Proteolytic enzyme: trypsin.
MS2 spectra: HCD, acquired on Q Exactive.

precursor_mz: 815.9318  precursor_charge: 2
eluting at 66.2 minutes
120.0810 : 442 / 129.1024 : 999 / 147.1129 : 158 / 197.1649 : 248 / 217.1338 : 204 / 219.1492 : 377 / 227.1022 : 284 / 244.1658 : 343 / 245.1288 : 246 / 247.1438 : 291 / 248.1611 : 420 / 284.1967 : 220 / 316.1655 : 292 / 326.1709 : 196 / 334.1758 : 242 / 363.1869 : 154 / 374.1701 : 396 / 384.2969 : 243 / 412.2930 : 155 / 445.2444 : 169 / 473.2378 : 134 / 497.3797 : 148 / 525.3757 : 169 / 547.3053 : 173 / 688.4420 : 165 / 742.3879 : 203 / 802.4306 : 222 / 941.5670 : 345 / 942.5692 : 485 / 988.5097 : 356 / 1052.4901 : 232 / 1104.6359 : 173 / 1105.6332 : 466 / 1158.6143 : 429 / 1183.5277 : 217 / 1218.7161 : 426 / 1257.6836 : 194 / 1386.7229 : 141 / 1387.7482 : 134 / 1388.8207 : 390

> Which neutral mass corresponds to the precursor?
Using (m/z − 1.00728) × 2, the mass is 1629.849 Da.

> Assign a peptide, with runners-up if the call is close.
FPEVGLWTTINEPK (confidence 0.99)

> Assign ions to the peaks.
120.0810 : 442 Imm-F / 129.1024 : 999 y_1-H2O / 147.1129 : 158 y_1 / 197.1649 : 248 ? / 217.1338 : 204 a_2 / 219.1492 : 377 ? / 227.1022 : 284 ? / 244.1658 : 343 y_2 / 245.1288 : 246 b_2 / 247.1438 : 291 ? / 248.1611 : 420 ? / 284.1967 : 220 ? / 316.1655 : 292 ? / 326.1709 : 196 internal PEV / 334.1758 : 242 ? / 363.1869 : 154 ? / 374.1701 : 396 b_3 / 384.2969 : 243 ? / 412.2930 : 155 ? / 445.2444 : 169 a_4 / 473.2378 : 134 b_4 / 497.3797 : 148 ? / 525.3757 : 169 ? / 547.3053 : 173 ? / 688.4420 : 165 ? / 742.3879 : 203 y_13^2 / 802.4306 : 222 y_7 / 941.5670 : 345 ? / 942.5692 : 485 ? / 988.5097 : 356 y_8 / 1052.4901 : 232 ? / 1104.6359 : 173 ? / 1105.6332 : 466 ? / 1158.6143 : 429 y_10 / 1183.5277 : 217 ? / 1218.7161 : 426 ? / 1257.6836 : 194 y_11 / 1386.7229 : 141 y_12 / 1387.7482 : 134 ? / 1388.8207 : 390 ?

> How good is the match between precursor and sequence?
By calculation the m/z is 815.9274, which means an error of +5.4 ppm.